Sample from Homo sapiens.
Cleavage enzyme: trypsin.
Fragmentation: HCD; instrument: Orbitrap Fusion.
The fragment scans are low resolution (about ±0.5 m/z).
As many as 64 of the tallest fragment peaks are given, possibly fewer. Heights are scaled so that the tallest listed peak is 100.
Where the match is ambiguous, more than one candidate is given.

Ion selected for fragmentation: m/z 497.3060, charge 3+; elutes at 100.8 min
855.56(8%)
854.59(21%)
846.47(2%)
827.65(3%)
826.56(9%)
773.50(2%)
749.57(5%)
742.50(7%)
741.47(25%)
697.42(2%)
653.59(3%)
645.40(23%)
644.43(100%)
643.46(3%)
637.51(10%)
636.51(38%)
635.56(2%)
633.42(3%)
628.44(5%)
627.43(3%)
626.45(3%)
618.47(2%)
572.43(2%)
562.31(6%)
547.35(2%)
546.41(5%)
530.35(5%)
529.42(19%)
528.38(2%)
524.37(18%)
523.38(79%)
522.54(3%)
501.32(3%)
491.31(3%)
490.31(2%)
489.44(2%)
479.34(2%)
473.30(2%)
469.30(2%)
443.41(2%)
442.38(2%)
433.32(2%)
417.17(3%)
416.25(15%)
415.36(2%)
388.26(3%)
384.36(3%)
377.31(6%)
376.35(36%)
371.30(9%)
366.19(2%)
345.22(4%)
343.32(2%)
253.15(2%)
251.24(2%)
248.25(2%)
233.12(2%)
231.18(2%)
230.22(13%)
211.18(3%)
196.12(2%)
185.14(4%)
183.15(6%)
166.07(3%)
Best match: (tmt)-DAIDPLLFK(tmt)
Match confidence: 0.99
Formula: C65[13C]8H118N12[15N]2O18; Share of listed intensity explained: 79%; Source protein: Bromodomain adjacent to zinc finger domain protein 1A (BAZ1A, Q9NRL2); Position in protein: 183-191; Organism: Homo sapiens
Fragment annotation:
855.56(8%) <b6 iso1>
854.59(21%) <b6>
846.47(2%) <?>
827.65(3%) <?>
826.56(9%) <a6>
773.50(2%) <?>
749.57(5%) <y4>
742.50(7%) <b5 iso1>
741.47(25%) <b5>
697.42(2%) <?>
653.59(3%) <?>
645.40(23%) <b4 iso1>
644.43(100%) <b4>
643.46(3%) <?>
637.51(10%) <y3 iso1>
636.51(38%) <y3>
635.56(2%) <?>
633.42(3%) <?>
628.44(5%) <?>
627.43(3%) <?>
626.45(3%) <b4-H2O>
618.47(2%) <?>
572.43(2%) <?>
562.31(6%) <?>
547.35(2%) <?>
546.41(5%) <?>
530.35(5%) <b3 iso1>
529.42(19%) <b3>
528.38(2%) <?>
524.37(18%) <y2 iso1>
523.38(79%) <y2>
522.54(3%) <?>
501.32(3%) <a3>
491.31(3%) <?>
490.31(2%) <?>
489.44(2%) <?>
479.34(2%) <?>
473.30(2%) <?>
469.30(2%) <?>
443.41(2%) <?>
442.38(2%) <?>
433.32(2%) <?>
417.17(3%) <b2 iso1>
416.25(15%) <b2>
415.36(2%) <?>
388.26(3%) <a2>
384.36(3%) <?>
377.31(6%) <y1 iso1>
376.35(36%) <y1>
371.30(9%) <b5++>
366.19(2%) <?>
345.22(4%) <b1>
343.32(2%) <?>
253.15(2%) <?>
251.24(2%) <?>
248.25(2%) <?>
233.12(2%) <?>
231.18(2%) <?>
230.22(13%) <?>
211.18(3%) <?>
196.12(2%) <?>
185.14(4%) <?>
183.15(6%) <?>
166.07(3%) <?>